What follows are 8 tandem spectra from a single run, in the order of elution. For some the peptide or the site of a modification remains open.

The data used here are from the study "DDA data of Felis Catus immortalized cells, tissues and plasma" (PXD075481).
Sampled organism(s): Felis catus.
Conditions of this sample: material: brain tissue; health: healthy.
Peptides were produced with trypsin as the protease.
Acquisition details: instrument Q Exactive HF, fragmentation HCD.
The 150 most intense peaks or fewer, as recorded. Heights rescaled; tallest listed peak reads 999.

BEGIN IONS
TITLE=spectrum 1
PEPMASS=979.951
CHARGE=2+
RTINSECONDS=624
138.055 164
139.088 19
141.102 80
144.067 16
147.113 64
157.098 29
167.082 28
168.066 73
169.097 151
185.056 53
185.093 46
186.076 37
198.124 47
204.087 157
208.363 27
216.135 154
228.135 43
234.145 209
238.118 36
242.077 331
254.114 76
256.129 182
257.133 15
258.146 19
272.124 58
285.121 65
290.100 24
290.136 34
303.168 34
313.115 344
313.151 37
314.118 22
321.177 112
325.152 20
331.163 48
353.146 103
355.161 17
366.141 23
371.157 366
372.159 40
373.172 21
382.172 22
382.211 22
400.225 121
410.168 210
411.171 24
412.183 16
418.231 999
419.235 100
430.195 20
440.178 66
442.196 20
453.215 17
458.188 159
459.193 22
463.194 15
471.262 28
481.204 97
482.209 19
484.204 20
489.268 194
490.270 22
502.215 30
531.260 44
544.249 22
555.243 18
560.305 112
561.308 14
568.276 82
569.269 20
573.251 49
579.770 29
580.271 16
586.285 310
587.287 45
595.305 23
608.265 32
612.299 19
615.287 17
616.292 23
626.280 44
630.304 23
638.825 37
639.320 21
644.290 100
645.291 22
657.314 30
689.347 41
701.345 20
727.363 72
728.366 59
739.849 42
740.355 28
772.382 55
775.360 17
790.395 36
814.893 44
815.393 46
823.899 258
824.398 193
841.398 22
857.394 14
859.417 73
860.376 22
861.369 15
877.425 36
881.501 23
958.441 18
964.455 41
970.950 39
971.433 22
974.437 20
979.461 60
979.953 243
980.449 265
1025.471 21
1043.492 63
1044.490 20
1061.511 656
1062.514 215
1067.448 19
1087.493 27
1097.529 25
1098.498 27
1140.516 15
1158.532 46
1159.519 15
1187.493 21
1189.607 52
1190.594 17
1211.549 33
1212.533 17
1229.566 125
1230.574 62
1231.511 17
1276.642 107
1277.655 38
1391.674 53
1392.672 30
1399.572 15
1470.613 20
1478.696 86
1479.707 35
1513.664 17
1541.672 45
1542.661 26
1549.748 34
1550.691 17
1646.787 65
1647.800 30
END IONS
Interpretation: S[Dehydrated]DGAPASDSKPSSTEAAPSSK
Estimated confidence: 0.60
Also possible: SD[Dehydrated]GAPASDSKPSSTEAAPSSK (confidence 0.30)
The peaks do not settle the modification site.
Peak annotations (first sequence): 418.23 (y4); 1061.51 (y11); 371.16 (int PASD); 313.12 (b4); 242.08 (b3); 586.29 (int PASDSK); 980.45 (p++ M+1); 823.90 (y17++); 979.95 (p++); 1062.51 (y11 M+1); 410.17 (b5); 234.15 (y2); 489.27 (y5); 824.40 (y17++ M+1); 256.13 (int PAS); 458.19 (int PASDS); 216.14 (y2-H2O); 169.10 (int AP); 321.18 (y3); 560.31 (y6); 1276.64 (y13); 419.24 (y4 M+1); 481.20 (b6); 1478.70 (y15); 141.10 (int AP-CO); 254.11 (int PSS-H2O); 859.42 (y18++); 285.12 (a4); 1646.79 (y17); 147.11 (y1); 272.12 (int PSS); 772.38 (y8-H2O); 1391.67 (y14); 185.06 (b2); 1189.61 (y12); 573.25 (int PSSTEA); 331.16 (int DSK); 185.09 (int PS); 815.39 (y17-H2O++ M+1); 587.29 (int PASDSK M+1); 1541.67 (b17); 814.89 (y17-H2O++); 531.26 (y11++); 739.85 (y15++); 689.35 (y7); 964.46 (y10); 372.16 (int PASD M+1); 970.95 (p-H2O++); 1277.66 (y13 M+1); 638.83 (y13++); 313.15 (int DSK-H2O); 790.40 (y8); 238.12 (int PAS-H2O); 877.43 (y9); 1479.71 (y15 M+1); 303.17 (y3-H2O); 1549.75 (y16); 1647.80 (y17 M+1); 502.22 (int PSSTE); 1392.67 (y14 M+1); 157.10 (int PS-CO); 167.08 (int PS-H2O); 740.36 (y15++ M+1); 471.26 (y5-H2O); 411.17 (b5 M+1); 290.10 (int SDS); 595.31 (y12++); 630.30 (y13-NH3++); 490.27 (y5 M+1); 971.43 (p-NH3++); 314.12 (b4 M+1); 382.17 (a5); 459.19 (int PASDS M+1); 373.17 (int PSST); 482.21 (b6 M+1); 257.13 (int PAS M+1); 463.19 (b6-H2O); 561.31 (y6 M+1)

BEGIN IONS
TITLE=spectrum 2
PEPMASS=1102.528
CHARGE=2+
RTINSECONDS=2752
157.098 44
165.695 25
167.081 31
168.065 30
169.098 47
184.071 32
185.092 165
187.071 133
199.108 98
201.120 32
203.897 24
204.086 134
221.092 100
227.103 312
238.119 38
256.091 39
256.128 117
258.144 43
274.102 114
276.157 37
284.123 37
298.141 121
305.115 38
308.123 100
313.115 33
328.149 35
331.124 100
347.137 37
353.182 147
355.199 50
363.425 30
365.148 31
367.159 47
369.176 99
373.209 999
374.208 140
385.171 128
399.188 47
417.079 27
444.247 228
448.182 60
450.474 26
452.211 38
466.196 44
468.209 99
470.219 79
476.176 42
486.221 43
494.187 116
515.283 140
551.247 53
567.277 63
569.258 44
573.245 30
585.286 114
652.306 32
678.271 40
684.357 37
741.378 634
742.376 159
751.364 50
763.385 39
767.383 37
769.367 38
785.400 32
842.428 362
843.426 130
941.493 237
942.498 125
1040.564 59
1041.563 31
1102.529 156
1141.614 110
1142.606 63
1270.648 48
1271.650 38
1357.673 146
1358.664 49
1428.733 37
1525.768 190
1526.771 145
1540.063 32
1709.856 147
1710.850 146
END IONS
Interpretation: YGSGEPSPASETVVTPEAAPEK picked at isotope +1
Estimated confidence: 0.99
Calculated mass: 2202.0328 Da | Cleavages seen: 17 of 21 | Order not fixed by the main ion series: Y1-G2, P6-S7, P16-E17, E21-K22
Peak annotations: 373.21 (y3); 741.38 (y7); 842.43 (y8); 227.10 (int EP); 941.49 (y9); 444.25 (y4); 1525.77 (y15); 185.09 (int PS); 742.38 (y7 M+1); 353.18 (int PSPA); 1709.86 (y17); 1710.85 (y17 M+1); 1357.67 (y13); 1526.77 (y15 M+1); 515.28 (y5); 187.07 (int GE); 843.43 (y8 M+1); 385.17 (int PASE); 942.50 (y9 M+1); 298.14 (int PEA); 256.13 (int SPA); 494.19 (b5); 274.10 (int SGE); 585.29 (int PASETV); 1141.61 (y11); 221.09 (b2); 308.12 (b3); 331.12 (int GSGE); 369.18 (int PEAA); 199.11 (int TP); 1040.56 (y10); 355.20 (y3-H2O); 1270.65 (y12); 399.19 (int TPEA); 169.10 (int PA); 466.20 (a5); 569.26 (int PSPASE); 157.10 (int PS-CO); 486.22 (int PASET); 258.14 (y2-H2O); 476.18 (b5-H2O); 678.27 (b7); 256.09 (int SGE-H2O); 763.39 (y15++); 238.12 (int SPA-H2O); 1271.65 (y12 M+1); 347.14 (b4-H2O); 1428.73 (y14); 276.16 (y2); 284.12 (int GEP); 328.15 (int TPE); 1041.56 (y10 M+1); 167.08 (int PS-H2O); 365.15 (b4)

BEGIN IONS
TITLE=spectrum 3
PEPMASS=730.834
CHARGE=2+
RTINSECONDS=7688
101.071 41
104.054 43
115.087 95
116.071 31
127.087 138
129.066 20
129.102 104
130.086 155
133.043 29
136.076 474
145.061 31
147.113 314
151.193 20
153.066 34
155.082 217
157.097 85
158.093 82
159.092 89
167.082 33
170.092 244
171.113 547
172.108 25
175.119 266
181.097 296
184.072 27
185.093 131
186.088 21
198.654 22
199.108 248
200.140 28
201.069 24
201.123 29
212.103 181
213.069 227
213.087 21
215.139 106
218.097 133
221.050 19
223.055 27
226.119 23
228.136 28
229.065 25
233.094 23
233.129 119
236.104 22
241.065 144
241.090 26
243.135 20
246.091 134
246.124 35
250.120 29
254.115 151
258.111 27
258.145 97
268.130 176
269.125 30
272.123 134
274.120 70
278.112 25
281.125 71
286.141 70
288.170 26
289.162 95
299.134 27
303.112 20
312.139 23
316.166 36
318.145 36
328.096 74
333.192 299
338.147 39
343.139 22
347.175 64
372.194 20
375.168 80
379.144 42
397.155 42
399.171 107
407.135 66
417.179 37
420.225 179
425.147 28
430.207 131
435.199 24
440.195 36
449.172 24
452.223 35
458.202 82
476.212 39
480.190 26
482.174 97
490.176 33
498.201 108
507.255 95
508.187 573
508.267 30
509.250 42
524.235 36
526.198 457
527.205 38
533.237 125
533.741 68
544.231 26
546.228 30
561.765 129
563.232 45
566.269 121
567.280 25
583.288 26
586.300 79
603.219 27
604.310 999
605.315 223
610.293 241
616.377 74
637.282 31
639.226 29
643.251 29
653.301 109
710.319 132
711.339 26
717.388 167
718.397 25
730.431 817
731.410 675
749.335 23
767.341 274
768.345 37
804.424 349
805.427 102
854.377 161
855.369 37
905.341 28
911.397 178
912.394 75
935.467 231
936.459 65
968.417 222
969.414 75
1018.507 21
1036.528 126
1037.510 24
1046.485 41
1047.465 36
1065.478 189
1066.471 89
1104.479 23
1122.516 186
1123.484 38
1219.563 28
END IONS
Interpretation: C[Pyro-carbamidomethyl]PSPTMSLPSSWK
Estimated confidence: 0.75
Also possible: something unlisted (confidence 0.25)
Peak annotations: 604.31 (y5); 508.19 (b5-H2O); 526.20 (b5); 804.42 (y7); 147.11 (y1); 333.19 (y2); 935.47 (y8); 213.07 (a2); 605.32 (y5 M+1); 420.23 (y3); 268.13 (int SPT-H2O); 717.39 (y6); 130.09 (y1-NH3); 254.12 (int PSS-H2O); 241.07 (b2); 272.12 (int PSS); 498.20 (a5); 129.10 (y1-H2O); 805.43 (y7 M+1); 507.26 (y4); 159.09 (imm W); 458.20 (int PSSW); 586.30 (y5-H2O); 328.10 (b3); 286.14 (int SPT); 407.14 (b4-H2O); 104.05 (imm M); 397.16 (a4); 527.21 (b5 M+1); 417.18 (int SPTM); 316.17 (y2-NH3); 639.23 (b6-H2O); 425.15 (b4); 223.06 (b2-H2O); 718.40 (y6 M+1); 567.28 (y10++); 1018.51 (y9-H2O)

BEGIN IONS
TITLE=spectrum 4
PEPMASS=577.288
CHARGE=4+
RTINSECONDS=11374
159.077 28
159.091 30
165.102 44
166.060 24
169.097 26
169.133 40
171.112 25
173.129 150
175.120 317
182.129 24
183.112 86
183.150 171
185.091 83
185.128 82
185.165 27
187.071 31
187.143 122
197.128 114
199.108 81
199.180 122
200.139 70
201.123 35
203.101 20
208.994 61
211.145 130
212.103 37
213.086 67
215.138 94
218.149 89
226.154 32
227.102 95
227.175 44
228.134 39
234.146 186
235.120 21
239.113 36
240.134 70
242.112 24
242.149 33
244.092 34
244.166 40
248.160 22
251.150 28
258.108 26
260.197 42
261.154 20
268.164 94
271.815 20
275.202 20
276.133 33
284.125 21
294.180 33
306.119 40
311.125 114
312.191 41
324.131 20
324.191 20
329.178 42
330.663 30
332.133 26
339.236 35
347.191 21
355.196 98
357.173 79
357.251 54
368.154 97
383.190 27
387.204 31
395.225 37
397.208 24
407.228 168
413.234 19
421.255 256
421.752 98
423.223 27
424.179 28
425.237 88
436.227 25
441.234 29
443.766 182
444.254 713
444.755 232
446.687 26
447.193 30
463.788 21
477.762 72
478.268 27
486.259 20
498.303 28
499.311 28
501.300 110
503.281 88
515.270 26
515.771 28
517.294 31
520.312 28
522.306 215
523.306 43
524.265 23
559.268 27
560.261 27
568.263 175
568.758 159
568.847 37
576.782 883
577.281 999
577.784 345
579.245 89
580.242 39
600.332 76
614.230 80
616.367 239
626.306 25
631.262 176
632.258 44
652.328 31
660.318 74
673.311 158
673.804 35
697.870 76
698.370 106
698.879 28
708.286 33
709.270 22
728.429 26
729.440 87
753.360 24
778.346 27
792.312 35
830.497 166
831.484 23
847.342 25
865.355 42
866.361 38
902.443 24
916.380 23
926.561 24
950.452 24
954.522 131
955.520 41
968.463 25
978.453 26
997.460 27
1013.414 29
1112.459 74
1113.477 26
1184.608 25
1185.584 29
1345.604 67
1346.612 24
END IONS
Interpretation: HTEPNETTPLTEPEKGPVEAK picked at isotope +2
Estimated confidence: 0.75
Also possible: HTEPN[Deamidated]ETTPLTEPEKGPVEAK picked at isotope +1 (confidence 0.10); something unlisted (confidence 0.15)
A deamidated peptide is hard to tell from a heavier isotope of the unmodified one.
Peak annotations (first sequence): 576.78 (p++++); 954.52 (y9); 698.37 (y13++ M+1); 368.15 (b3); 579.25 (b5); 218.15 (y2); 600.33 (y6); 697.87 (y13++); 477.76 (y9++); 200.14 (y2-H2O); 329.18 (y3-H2O); 955.52 (y9 M+1); 239.11 (b2); 201.12 (y2-NH3); 792.31 (b7-NH3); 708.29 (b6); 447.19 (b4-H2O); 446.69 (b8-H2O++); 728.43 (y7); 1184.61 (y11); 347.19 (y3)

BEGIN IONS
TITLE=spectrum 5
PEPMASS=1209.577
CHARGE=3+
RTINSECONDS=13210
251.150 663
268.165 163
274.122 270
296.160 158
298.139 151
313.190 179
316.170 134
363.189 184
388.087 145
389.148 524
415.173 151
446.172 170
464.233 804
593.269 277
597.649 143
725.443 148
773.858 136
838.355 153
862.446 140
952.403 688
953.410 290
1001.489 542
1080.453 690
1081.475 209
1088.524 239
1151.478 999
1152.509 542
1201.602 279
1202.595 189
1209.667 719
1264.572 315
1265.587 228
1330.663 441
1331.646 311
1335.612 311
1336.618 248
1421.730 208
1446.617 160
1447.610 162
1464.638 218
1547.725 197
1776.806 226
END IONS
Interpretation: ITAVDRTEDSLEGC[Carbamidomethyl]LDC[Carbamidomethyl]LLQALAQNNMETSEK picked at isotope +2
Estimated confidence: 0.80
Also possible: ITAVDRTEDSLEGC[Carbamidomethyl]LDC[Carbamidomethyl]LLQ[Deamidated]ALAQNNMETSEK picked at isotope +1 (confidence 0.10)
A deamidated peptide is hard to tell from a heavier isotope of the unmodified one.
Peak annotations (first sequence): 1151.48 (y10); 464.23 (y4); 1080.45 (y9); 952.40 (y8); 1001.49 (b9); 389.15 (int C[Carbamidomethyl]LD); 1330.66 (b12); 1264.57 (y11); 1335.61 (y12); 953.41 (y8 M+1); 1201.60 (b11); 593.27 (y5); 274.12 (int C[Carbamidomethyl]L); 1336.62 (y12 M+1); 1088.52 (b10); 1547.73 (b14); 1202.60 (b11 M+1); 363.19 (y3); 268.17 (b3-H2O); 838.36 (y7)

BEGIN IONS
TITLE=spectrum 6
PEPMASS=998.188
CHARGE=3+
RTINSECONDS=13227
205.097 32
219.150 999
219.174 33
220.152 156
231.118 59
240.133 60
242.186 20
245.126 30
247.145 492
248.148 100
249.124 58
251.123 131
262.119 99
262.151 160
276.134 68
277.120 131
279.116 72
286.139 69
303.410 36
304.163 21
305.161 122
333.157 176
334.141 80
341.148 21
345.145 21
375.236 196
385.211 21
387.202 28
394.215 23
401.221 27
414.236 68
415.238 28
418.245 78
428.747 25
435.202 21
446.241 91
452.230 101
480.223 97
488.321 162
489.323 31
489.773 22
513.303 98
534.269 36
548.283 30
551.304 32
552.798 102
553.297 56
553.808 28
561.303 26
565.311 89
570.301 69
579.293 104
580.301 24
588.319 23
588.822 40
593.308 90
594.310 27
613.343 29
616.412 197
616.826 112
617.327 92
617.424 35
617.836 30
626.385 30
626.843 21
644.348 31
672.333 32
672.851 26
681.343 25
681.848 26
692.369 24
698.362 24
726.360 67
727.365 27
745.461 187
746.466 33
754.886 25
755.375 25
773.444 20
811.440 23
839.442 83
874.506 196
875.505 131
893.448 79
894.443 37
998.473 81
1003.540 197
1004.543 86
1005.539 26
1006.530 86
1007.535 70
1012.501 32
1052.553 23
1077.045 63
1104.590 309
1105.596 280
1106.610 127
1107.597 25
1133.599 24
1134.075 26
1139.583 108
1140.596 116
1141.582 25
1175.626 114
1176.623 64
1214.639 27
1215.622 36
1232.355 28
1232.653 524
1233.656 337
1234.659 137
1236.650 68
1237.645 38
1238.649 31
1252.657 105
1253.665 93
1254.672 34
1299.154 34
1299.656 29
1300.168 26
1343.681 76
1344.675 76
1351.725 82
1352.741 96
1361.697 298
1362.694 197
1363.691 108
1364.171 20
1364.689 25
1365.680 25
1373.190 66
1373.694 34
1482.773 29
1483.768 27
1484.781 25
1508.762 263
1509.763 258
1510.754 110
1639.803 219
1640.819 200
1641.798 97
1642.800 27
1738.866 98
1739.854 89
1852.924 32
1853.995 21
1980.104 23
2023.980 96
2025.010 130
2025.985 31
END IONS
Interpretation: FVFGGAFLKGDIVMFEGATEEEKLLSR picked at isotope +2
Estimated confidence: 0.99
Calculated mass: 2989.5259 Da | Cleavages seen: 21 of 26 | Order not fixed by the main ion series: F1-V2, G4-A6, G10-D11, S26-R27
Peak annotations: 219.15 (a2); 1232.65 (y11); 247.15 (b2); 1233.66 (y11 M+1); 1104.59 (y9); 1361.70 (y12); 1105.60 (y9 M+1); 1508.76 (y13); 1509.76 (y13 M+1); 1639.80 (y14); 1640.82 (y14 M+1); 1362.69 (y12 M+1); 616.41 (y5); 1003.54 (y8); 874.51 (y7); 375.24 (y3); 745.46 (y6); 333.16 (int FGGA); 488.32 (y4); 262.15 (y2); 220.15 (a2 M+1); 1234.66 (y11 M+2); 251.12 (int MF-CO); 875.51 (y7 M+1); 277.12 (int FE); 1140.60 (b11 M+1); 1175.63 (y10); 616.83 (y11++); 1510.75 (y13 M+2); 1139.58 (b11); 1363.69 (y12 M+2); 1252.66 (b12); 579.29 (b6); 552.80 (y9++); 248.15 (b2 M+1); 262.12 (int FGG); 1738.87 (y15); 2023.98 (y18); 1253.67 (b12 M+1); 617.33 (y11++ M+1); 1004.54 (y8 M+1); 839.44 (b8); 1351.73 (b13); 334.14 (int FEG); 1344.68 (y12-NH3); 1343.68 (y12-H2O); 279.12 (int MF); 286.14 (int GDI); 570.30 (b11++); 276.13 (int GAF); 414.24 (int LKGD); 726.36 (b7); 1176.62 (y10 M+1); 231.12 (int VM); 249.12 (int FE-CO); 553.30 (y9++ M+1); 588.82 (y10++ M+1); 1215.62 (y11-NH3); 1299.15 (y24++); 1254.67 (b12 M+2); 746.47 (y6 M+1); 205.10 (int FG); 672.33 (y12-H2O++); 1012.50 (y18++); 489.32 (y4 M+1); 245.13 (y2-NH3); 1299.66 (y24++ M+1); 1482.77 (b14); 415.24 (int LKGD M+1); 727.37 (b7 M+1); 1214.64 (y11-H2O); 1483.77 (b14 M+1); 681.85 (y12++ M+1); 1300.17 (y24++ M+2); 1005.54 (y8 M+2); 561.30 (b11-H2O++); 681.34 (y12++); 1364.69 (y12 M+3); 1484.78 (b14 M+2); 754.89 (y13++); 428.75 (y7-H2O++); 580.30 (b6 M+1); 698.36 (a7); 394.22 (b3); 588.32 (y10++); 385.21 (int GDIV); 626.84 (b12++); 304.16 (int VFG); 242.19 (int LK); 1364.17 (y25-NH3++)

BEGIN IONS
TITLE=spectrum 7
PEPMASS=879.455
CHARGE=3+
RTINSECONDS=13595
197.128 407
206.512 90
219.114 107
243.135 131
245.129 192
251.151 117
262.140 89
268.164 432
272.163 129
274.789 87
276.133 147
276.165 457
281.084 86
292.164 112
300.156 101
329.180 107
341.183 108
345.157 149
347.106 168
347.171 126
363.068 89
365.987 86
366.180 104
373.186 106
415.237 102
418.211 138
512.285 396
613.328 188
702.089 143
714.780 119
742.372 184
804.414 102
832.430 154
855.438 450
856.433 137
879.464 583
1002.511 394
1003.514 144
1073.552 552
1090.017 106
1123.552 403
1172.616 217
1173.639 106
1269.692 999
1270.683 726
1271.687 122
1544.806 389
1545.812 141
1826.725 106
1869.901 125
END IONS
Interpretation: SALGEC[Carbamidomethyl]LAAFAGAFPVAFLETHLDK picked at isotope +1
Estimated confidence: 0.90
Calculated mass: 2634.3152 Da | Cleavages seen: 12 of 24 | Order not fixed by the main ion series: S1-L3, E5-A11, G12-F14, H22-L23, D24-K25
Peak annotations: 1269.69 (y11); 1073.55 (y9); 855.44 (y7); 268.16 (int PVA); 197.13 (int PV); 512.29 (y4); 1002.51 (y8); 1544.81 (y14); 1172.62 (y10); 245.13 (int FP); 613.33 (y5); 742.37 (y6); 345.16 (int C[Carbamidomethyl]LA); 276.13 (int FAG); 1003.51 (y8 M+1); 1545.81 (y14 M+1); 243.14 (int LE); 272.16 (b3); 347.17 (int AFAG); 251.15 (int HL); 329.18 (b4); 219.11 (int AF); 373.19 (int GAFP); 300.16 (int LGE); 262.14 (y2)

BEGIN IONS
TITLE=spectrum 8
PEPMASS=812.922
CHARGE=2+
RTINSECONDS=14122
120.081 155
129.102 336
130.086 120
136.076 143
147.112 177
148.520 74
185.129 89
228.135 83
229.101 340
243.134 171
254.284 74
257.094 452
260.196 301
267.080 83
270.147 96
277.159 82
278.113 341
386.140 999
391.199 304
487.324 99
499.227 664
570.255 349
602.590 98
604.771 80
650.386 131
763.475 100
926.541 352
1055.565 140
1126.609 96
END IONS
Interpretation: C[Pyro-carbamidomethyl]LELAEYLYNIIK
Estimated confidence: 0.75
Also possible: something unlisted (confidence 0.25)
Peak annotations: 386.14 (b3); 499.23 (b4); 257.09 (b2); 926.54 (y7); 570.26 (b5); 278.11 (int YN); 229.10 (a2); 129.10 (y1-H2O); 391.20 (int LYN); 260.20 (y2); 147.11 (y1); 243.13 (int LE); 136.08 (imm Y); 1055.57 (y8); 650.39 (y5); 130.09 (y1-NH3); 763.48 (y6); 487.32 (y4); 1126.61 (y9); 185.13 (int LA); 228.14 (int NI)